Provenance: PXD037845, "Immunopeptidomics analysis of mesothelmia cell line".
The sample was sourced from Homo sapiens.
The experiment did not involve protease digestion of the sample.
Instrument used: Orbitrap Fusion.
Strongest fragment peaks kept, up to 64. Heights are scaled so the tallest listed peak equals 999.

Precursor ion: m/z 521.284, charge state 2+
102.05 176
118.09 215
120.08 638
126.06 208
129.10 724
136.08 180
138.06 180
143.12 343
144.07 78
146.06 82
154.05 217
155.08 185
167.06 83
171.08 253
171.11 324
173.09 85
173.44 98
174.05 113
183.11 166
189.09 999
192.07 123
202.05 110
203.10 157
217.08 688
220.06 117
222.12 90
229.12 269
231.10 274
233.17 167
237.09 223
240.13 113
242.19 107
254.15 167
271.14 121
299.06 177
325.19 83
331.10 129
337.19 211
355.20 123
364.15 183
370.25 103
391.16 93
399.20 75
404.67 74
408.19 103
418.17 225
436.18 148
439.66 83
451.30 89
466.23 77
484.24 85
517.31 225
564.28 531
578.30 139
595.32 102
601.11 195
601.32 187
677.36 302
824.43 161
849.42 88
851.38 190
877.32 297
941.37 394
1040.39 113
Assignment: AVVGNPGVTEV
How sure: high, 90%
Modifications: none
Molecular formula: C45H76N12O16
Calculated mass: 1040.5502 Da
Explained intensity: 17%
Bonds covered: 4 of 10
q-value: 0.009
Protein: E3 ubiquitin-protein ligase HUWE1 (HUWE1, Q7Z6Z7)
Position in protein: 3007-3017
Neutral mass: 1040.553 Da
Stretches of unproven order: A1-V2, V3-N5, P6-G7, V8-E10
Interpreted peaks:
102.05 176 imm. E
118.09 215 y_1
120.08 638 ?
126.06 208 ?
129.10 724 ?
136.08 180 ?
138.06 180 ?
143.12 343 a_2
144.07 78 ?
146.06 82 ?
154.05 217 ?
155.08 185 ?
167.06 83 ?
171.08 253 ?
171.11 324 b_2
173.09 85 ?
173.44 98 ?
174.05 113 ?
183.11 166 ?
189.09 999 ?
192.07 123 ?
202.05 110 ?
203.10 157 ?
217.08 688 ?
220.06 117 ?
222.12 90 ?
229.12 269 y_2-H2O
231.10 274 ?
233.17 167 ?
237.09 223 ?
240.13 113 ?
242.19 107 a_3
254.15 167 ?
271.14 121 ?
299.06 177 ?
325.19 83 ?
331.10 129 ?
337.19 211 ?
355.20 123 ?
364.15 183 ?
370.25 103 ?
391.16 93 ?
399.20 75 ?
404.67 74 ?
408.19 103 ?
418.17 225 ?
436.18 148 ?
439.66 83 ?
451.30 89 ?
466.23 77 ?
484.24 85 ?
517.31 225 ?
564.28 531 ?
578.30 139 b_7-NH3
595.32 102 b_7
601.11 195 ?
601.32 187 y_6
677.36 302 b_8-NH3
824.43 161 ?
849.42 88 ?
851.38 190 ?
877.32 297 ?
941.37 394 ?
1040.39 113 ?